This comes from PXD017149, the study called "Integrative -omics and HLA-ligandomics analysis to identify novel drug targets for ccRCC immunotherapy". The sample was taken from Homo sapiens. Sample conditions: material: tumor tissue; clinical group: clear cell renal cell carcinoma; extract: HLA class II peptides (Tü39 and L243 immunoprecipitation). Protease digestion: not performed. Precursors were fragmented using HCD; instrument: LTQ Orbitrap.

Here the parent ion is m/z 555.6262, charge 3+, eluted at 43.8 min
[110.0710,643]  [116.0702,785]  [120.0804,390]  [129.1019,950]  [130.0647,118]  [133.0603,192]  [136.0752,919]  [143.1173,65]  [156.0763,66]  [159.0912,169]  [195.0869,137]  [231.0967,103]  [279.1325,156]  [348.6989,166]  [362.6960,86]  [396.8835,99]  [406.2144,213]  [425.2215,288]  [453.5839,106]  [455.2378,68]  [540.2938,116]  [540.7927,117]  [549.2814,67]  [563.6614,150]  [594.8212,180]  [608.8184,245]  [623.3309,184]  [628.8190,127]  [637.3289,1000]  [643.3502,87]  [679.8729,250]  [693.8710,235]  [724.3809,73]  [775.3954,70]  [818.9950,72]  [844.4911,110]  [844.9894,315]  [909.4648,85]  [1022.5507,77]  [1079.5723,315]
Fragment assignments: 110.0710: imm H, 116.0702: y1, 136.0752: imm Y, 195.0869: int(GH), 279.1325: y2, 362.6960: b6²⁺, 455.2378: b8²⁺, 540.2938: b10²⁺, 540.7927: b10²⁺ iso1, 608.8184: b11²⁺, 628.8190: b12-NH3²⁺, 637.3289: b12²⁺, 693.8710: b13²⁺, 724.3809: b6, 775.3954: b14²⁺, 909.4648: b8, 1022.5507: b9, 1079.5723: b10
Possible sequences:
- GPHRYIANLGHGLYP [0.99]
Elemental formula: C77H113N23O19
Calculated monoisotopic mass: 1663.8583 Da
Precursor error: -0.9 ppm
Bond coverage: 8 of 14
Protein match: Uroporphyrinogen decarboxylase (UROD, P06132)
Position in protein: 329-343
Species: Homo sapiens
Observed mass: 1663.857 Da
Order taken from the database: G1-I6, A7-N8